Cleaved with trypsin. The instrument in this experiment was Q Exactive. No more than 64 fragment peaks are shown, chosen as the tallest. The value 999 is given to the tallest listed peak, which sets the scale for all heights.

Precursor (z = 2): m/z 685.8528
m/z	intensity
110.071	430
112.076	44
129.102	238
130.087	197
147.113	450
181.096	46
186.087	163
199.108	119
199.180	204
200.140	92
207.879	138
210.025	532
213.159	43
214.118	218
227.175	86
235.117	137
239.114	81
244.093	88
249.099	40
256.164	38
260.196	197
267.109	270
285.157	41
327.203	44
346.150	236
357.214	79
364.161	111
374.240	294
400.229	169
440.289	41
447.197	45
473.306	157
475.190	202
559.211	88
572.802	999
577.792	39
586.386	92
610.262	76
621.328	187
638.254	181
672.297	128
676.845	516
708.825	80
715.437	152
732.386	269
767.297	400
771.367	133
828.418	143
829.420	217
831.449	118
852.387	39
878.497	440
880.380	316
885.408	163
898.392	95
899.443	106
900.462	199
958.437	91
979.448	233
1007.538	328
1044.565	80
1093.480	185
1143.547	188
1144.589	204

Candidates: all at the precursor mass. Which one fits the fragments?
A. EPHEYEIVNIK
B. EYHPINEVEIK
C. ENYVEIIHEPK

It's A: EPHEYEIVNIK. Totals of matched b and y ions: 13 for A, 3 for B and 3 for C.

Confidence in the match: confident
Peak annotations: 147.11 y1 | 260.20 y2 | 374.24 y3 | 473.31 y4 | 586.39 y5 | 715.44 y6 | 878.50 y7 | 1007.54 y8 | 1144.59 y9 | 572.80 y9(2+) | 621.33 y10(2+) | 364.16 b3 | 898.39 b7 | 129.10 y1-H2O | 130.09 y1-NH3 | 357.21 y3-NH3 | 346.15 b3-H2O | 475.19 b4-H2O | 638.25 b5-H2O | 767.30 b6-H2O | 880.38 b7-H2O | 979.45 b8-H2O | 199.11 a2 | 676.85 precursor-H2O(2+) | 213.16 int IV | 214.12 int VN | 235.12 int PH | 239.11 int HE-CO | 249.10 int HE-H2O | 267.11 int HE | 327.20 int IVN | 440.29 int IVNI | 559.21 int HEYE | 110.07 immonium H